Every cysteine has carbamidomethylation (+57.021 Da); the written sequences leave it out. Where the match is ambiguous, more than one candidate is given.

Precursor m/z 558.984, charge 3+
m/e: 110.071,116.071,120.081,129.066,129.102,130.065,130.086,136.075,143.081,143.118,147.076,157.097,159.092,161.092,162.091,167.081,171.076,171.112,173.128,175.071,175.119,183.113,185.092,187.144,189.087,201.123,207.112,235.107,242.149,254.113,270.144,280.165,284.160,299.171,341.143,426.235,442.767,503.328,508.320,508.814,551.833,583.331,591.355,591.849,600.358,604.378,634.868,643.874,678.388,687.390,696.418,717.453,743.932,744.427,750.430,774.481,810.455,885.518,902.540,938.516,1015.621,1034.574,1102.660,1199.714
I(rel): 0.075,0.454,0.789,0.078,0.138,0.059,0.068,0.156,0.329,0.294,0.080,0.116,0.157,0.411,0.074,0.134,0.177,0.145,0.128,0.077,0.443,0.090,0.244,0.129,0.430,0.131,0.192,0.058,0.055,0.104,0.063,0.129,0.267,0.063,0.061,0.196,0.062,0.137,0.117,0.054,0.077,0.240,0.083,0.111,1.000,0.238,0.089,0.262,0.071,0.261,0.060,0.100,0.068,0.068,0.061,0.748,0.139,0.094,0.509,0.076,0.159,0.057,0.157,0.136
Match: STISSPSLQGLTSLKR
How sure: 99%
Matched intensity: 67%
Bonds covered: 11 of 15
Protein: Leucine-rich repeat transmembrane protein FLRT3 (FLRT3, Q9NZU0)
Position in protein: 188-203
Organism: Homo sapiens
Stretches of unproven order: S1-T2, G10-L11, S13-K15
Peak annotations: 175.119 [y1+ +R], 503.328 [y4+ +SLK], 604.378 [y5+ +T], 774.481 [y7+ +GL], 902.540 [y8+ +Q], 1015.621 [y9+ +L], 508.320 [y9++], 1102.660 [y10+ +S], 551.833 [y10++], 1199.714 [y11+ +P], 600.358 [y11++], 643.874 [y12++ +S], 687.390 [y13++ +S], 743.932 [y14++ +I], 189.087 [b2+ +ST], 885.518 [y8-NH3+], 442.767 [y8-H2O++], 591.355 [y11-H2O++], 591.849 [y11-NH3++], 634.868 [y12-H2O++], 678.388 [y13-H2O++], 171.076 [b2-H2O+], 284.160 [b3-H2O+], 161.092 [a2+], 143.118 [GL-CO internal], 147.076 [SS-CO internal], 157.097 [SP-CO internal], 167.081 [SP-H2O internal], 171.112 [GL internal], 173.128 [IS-CO internal], 175.071 [SS internal], 183.113 [IS-H2O internal], 185.092 [SP internal], 201.123 [IS internal], 242.149 [LQ internal], 299.171 [LQG internal], 426.235 [PSLQ internal], 744.427 [y14++ iso1]

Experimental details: Organism(s): Homo sapiens. The study characterises the normal human urinary proteome and endogenous peptidome as a reference for biomarker discovery. Urine from six healthy individuals was separated by ultrafiltration into a protein fraction and an endogenous peptide fraction, which were each fractionated and analysed by LC-MS/MS in duplicate injections. Experimental condition: material: urine; clinical group: healthy; extract: protein fraction (ultrafiltration retentate, digested); fraction: fraction 6; method: LC-MS/MS, Q Exactive. The fragmentation method was HCD.